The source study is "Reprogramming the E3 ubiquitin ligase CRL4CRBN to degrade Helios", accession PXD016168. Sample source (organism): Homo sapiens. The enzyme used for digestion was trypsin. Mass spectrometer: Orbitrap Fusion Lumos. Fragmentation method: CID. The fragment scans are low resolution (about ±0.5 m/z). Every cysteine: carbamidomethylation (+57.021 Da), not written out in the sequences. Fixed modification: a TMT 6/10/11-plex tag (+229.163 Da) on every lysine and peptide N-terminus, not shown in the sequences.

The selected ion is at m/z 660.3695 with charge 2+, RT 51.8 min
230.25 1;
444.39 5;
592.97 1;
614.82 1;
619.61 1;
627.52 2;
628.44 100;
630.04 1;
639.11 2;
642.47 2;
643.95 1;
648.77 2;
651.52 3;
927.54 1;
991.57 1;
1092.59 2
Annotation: 444.39 is b6 2+, 651.52 is p-H2O 2+
Ranked matches:
#1 VAM[+15.9949]NILNSGR - 60%
Neutral mass: 1318.724 Da